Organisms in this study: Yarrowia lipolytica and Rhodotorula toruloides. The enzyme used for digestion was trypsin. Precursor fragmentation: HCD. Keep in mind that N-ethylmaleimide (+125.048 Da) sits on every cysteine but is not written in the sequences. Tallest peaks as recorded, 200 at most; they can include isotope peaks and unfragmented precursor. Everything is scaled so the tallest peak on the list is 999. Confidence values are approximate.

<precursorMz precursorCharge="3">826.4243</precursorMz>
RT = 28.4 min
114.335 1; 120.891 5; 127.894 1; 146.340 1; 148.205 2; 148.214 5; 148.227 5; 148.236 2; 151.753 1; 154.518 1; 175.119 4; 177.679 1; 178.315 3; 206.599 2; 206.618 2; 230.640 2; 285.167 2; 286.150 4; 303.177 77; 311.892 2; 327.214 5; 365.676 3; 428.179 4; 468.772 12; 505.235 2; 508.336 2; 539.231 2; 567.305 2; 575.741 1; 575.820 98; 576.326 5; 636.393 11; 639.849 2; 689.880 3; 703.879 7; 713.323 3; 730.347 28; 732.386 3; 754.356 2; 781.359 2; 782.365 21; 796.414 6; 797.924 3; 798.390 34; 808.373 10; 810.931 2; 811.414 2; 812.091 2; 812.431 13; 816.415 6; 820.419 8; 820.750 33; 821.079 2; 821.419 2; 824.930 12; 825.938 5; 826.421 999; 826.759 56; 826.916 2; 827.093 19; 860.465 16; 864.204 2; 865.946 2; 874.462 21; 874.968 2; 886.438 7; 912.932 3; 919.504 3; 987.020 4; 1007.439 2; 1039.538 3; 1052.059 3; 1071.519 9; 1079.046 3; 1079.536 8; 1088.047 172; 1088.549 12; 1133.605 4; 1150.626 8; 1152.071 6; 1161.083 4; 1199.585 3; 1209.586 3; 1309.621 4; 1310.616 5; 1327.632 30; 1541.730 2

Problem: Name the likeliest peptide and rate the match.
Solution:
- RRVLQPGEVDQQGQGVPQSDQR - 0.99

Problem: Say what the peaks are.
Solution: 175.12 y1, 303.18 y2, 505.24 y4, 730.35 y6, 365.68 y6++, 886.44 y8, 1071.52 y10, 1199.59 y11, 1327.63 y12, 1541.73 y14, 912.93 y17++, 1161.08 y21++, 327.21 b5++, 468.77 b8++, 1150.63 b10, 575.82 b10++, 639.85 b11++, 703.88 b12++, 732.39 b13++, 796.41 b14++, 874.46 b16++, 987.02 b18++, 1088.05 b20++, 1152.07 b21++, 285.17 y2-H2O, 286.15 y2-NH3, 713.32 y6-NH3, 1309.62 y12-H2O, 1310.62 y12-NH3, 508.34 b4-NH3, 636.39 b5-NH3, 919.50 b8-NH3, 1133.61 b10-NH3, 567.31 b10-NH3++, 816.42 b15-NH3++, 865.95 b16-NH3++, 1079.05 b20-H2O++, 1079.54 b20-NH3++, 820.42 precursor-H2O+++, 820.75 precursor-NH3+++, 826.42 precursor+++, 428.18 internal PQSD, 576.33 b10++ 13C, 821.08 precursor-NH3+++ 13C, 821.42 precursor-NH3+++ 13C2, 826.76 precursor+++ 13C, 827.09 precursor+++ 13C2, 874.97 b16++ 13C, 1088.55 b20++ 13C

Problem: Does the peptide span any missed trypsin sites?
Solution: Cleavage did not occur after R1 and R2; the total is 2.

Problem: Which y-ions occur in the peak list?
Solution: y1, y2, y4, y6, y8, y10, y11, y12, y14, y17 and y21.

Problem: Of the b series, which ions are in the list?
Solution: b5, b8, b10, b11, b12, b13, b14, b16, b18, b20 and b21.

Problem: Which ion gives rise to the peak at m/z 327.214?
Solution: Peak m/z 327.214 -> b5++: the first 5 residues (RRVLQ), charge 2+.